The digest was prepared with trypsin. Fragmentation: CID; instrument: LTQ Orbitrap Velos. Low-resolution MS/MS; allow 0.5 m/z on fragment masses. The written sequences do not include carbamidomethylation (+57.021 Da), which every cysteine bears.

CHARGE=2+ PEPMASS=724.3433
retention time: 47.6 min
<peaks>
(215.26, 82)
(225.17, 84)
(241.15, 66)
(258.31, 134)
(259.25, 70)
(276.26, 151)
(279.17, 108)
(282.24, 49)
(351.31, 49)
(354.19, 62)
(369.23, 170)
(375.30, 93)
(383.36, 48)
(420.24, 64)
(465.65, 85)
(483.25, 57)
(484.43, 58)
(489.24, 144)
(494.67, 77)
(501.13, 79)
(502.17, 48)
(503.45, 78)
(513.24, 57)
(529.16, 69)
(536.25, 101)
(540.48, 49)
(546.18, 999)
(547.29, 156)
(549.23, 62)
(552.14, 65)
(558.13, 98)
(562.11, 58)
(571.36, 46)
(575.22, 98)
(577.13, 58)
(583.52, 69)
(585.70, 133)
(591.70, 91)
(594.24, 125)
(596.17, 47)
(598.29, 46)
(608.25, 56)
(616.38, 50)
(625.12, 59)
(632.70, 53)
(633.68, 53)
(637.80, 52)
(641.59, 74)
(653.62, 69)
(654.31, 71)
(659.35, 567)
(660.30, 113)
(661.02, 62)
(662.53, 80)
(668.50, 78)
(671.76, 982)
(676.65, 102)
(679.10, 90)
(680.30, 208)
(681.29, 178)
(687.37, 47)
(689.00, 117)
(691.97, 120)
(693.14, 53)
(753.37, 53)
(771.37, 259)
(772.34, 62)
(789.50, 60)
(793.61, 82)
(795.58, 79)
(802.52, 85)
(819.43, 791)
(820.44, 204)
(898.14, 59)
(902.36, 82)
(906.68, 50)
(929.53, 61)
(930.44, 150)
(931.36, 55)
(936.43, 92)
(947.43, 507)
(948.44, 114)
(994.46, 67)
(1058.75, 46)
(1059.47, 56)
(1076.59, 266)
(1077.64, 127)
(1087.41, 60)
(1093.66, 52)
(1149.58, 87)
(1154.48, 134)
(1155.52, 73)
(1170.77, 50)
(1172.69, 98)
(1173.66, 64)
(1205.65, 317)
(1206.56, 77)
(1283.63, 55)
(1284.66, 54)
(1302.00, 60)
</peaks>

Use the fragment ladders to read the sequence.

At charge 2+, a precursor m/z of 724.3433 gives a neutral mass of 1446.672 Da.

Beginning at water plus a proton (19.018), read the y ions from the C-terminus:
y2 276.26: +257.24 = a gap (could be A + W, or C(+57.02) + P, or E + K/Q, or R + T, in either order)
y3 375.30: +99.04 = V
y4 489.24: +113.94 = N
y5 546.18: +56.94 = G
y6 659.35: +113.17 = L/I
y7 819.43: +160.08 = C(+57.02)
y8 947.43: +128.00 = K/Q
y9 1076.59: +129.16 = E
y10 1205.65: +129.06 = E
What remains between the final y ion and the whole peptide (MH+)? 242.03 = a gap (could be E + L/I, or K/Q + N, in either order)

b-ion ladder, read starting at the N-terminus, from a single proton (1.007):
b? 501.13: +500.12 = an unresolved gap
b? 789.50: +288.37 = a gap (could be C(+57.02) + K/Q, in either order)
b? 902.36: +112.86 = L/I
b? 1172.69: +270.33 = a gap (could be N + R, in either order)
Between the last b ion and the whole peptide (MH+ - H2O): 256.98 = a gap (could be A + W, or C(+57.02) + P, or E + K/Q, or R + T, in either order)

Sequence with mass gaps: (242.03 Da)EE(K/Q)CLGNV(257.24 Da). Leu and Ile weigh the same, so both are written L.

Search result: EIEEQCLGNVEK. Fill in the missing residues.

Gap 242.03 -> EI (242.127)
Gap 257.24 -> EK (257.138)
Calculated mass 1446.666 Da; observed 1446.672 Da.

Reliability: 99%
Ion assignments: 546.18 [y5], 819.43 [y7], 659.35 [y6], 947.43 [y8], 1205.65 [y10], 1076.59 [y9], 771.37 [b6-18], 820.44 [y7 M+1], 547.29 [y5 M+1], 276.26 [y2], 930.44 [y8-17], 489.24 [y4], 1154.48 [b10-18], 1077.64 [y9 M+1], 948.44 [y8 M+1], 660.30 [y6 M+1], 1172.69 [b10], 375.30 [y3], 225.17 [b2-18], 902.36 [b7], 215.26 [a2], 501.13 [b4], 1206.56 [y10 M+1], 1173.66 [b10 M+1], 354.19 [b3-18], 929.53 [y8-18], 789.50 [b6], 483.25 [b4-18], 1059.47 [y9-17], 931.36 [y8-17 M+1], 1283.63 [b11-18]